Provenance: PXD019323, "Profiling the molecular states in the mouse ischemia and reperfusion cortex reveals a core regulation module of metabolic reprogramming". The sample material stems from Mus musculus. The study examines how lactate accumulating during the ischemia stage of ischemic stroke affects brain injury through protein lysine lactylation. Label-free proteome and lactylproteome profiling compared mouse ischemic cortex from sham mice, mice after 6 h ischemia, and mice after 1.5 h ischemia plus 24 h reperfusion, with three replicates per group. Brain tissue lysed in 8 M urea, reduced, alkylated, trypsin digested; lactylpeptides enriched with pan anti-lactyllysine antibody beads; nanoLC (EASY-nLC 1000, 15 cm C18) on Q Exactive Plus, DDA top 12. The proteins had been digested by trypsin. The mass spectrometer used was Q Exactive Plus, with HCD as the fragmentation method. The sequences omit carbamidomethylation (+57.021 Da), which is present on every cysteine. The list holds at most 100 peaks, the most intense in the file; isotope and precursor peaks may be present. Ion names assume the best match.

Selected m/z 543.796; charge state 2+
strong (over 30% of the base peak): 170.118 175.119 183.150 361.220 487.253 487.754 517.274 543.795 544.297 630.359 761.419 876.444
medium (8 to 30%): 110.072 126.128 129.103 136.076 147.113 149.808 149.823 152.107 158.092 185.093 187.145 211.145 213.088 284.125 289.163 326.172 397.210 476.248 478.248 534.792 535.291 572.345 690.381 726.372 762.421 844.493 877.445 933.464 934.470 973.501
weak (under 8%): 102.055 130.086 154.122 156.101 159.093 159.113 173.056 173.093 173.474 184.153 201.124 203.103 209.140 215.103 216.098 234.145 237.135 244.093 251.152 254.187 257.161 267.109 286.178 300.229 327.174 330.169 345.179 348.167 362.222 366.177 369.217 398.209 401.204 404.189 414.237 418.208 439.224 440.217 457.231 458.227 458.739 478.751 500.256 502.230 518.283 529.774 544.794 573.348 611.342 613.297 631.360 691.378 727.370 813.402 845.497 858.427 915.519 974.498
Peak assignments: y1 +K at 147.113 | y4 +NNT at 476.248 | y5 +K(+86.04) at 690.381 | y6 +A at 761.419 | y7 +D at 876.444 | y8 +P at 973.501 | y8(2+) at 487.253 | b2 +IP at 211.145 | b3 +D at 326.172 | b4 +A at 397.210 | b5 +K(+86.04) at 611.342 | y1-H2O at 129.103 | y1-NH3 at 130.086 | y3-NH3 at 345.179 | y7-H2O at 858.427 | y8-H2O(2+) at 478.248 | a2 at 183.150 | a4 at 369.217 | precursor-H2O(2+) at 534.792 | precursor(2+) at 543.795 | internal PDA at 284.125 | internal DAK(+86.04) at 401.204 | a2 M+1 at 184.153 | b3 M+1 at 327.174 | b4 M+1 at 398.209 | y8-H2O(2+) M+1 at 478.751 | y8(2+) M+1 at 487.754 | precursor-H2O(2+) M+1 at 535.291 | precursor(2+) M+1 at 544.297 | precursor(2+) M+2 at 544.794 | y5 M+1 at 691.378 | y6 M+1 at 762.421 | y7 M+1 at 877.445 | y8 M+1 at 974.498
Candidate peptides:
- IPDAK(+86.04)NNTK	moderate, 75%
Measured neutral mass: 1085.577 Da